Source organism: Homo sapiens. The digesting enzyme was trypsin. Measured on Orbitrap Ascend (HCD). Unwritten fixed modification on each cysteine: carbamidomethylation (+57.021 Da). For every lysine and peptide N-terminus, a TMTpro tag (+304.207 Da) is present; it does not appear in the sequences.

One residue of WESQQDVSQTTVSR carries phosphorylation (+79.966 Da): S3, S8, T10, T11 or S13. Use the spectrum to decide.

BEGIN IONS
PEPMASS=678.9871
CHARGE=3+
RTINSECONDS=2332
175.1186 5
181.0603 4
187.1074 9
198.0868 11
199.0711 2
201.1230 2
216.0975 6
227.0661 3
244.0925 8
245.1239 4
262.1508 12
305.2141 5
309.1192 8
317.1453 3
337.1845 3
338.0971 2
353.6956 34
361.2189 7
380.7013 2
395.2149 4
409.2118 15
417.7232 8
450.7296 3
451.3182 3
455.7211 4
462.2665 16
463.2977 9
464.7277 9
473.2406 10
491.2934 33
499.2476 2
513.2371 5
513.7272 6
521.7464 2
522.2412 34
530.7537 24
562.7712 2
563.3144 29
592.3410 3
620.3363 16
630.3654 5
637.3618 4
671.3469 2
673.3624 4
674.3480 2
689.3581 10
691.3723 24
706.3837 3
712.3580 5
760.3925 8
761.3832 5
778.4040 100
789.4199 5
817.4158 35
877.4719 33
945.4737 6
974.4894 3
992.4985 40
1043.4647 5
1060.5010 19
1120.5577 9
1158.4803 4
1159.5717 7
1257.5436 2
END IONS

The site of modification is S3; the peptide is WES[+79.9663]QQDVSQTTVSR. Looking at y7 at 778.4040, y8 at 877.4719 and y9 at 992.4985, the match is with S3, not with S8. The observation of y7 at 778.4040, y8 at 877.4719 and y9 at 992.4985 is consistent with S3 and inconsistent with T10. A fit to y7 at 778.4040, y8 at 877.4719 and y9 at 992.4985 is obtained with S3 and not with T11.

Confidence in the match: secure
Explained peaks: {"y1": 175.1186, "internal VS": 187.1074, "internal SQ-H2O": 198.0868, "internal TV": 201.1230, "internal SQ": 216.0975, "internal QD": 244.0925, "y2-NH3": 245.1239, "y2": 262.1508, "cleaved tag": 305.2141, "internal SQT": 317.1453, "y6-H2O++": 337.1845, "y3": 361.2189, "y7-H2O++": 380.7013, "y4": 462.2665, "a1": 463.2977, "b1": 491.2934, "y5": 563.3144, "a2": 592.3410, "b2": 620.3363, "y6-H2O": 673.3624, "y6-NH3": 674.3480, "b3-H3PO4": 689.3581, "y6": 691.3723, "y7-H2O": 760.3925, "y7-NH3": 761.3832, "y7": 778.4040, "b4-H3PO4": 817.4158, "y8": 877.4719, "b5-H3PO4": 945.4737, "y9-H2O": 974.4894, "y9": 992.4985, "b6-H3PO4": 1060.5010, "y10": 1120.5577, "b6": 1158.4803, "b7-H3PO4": 1159.5717, "b7": 1257.5436}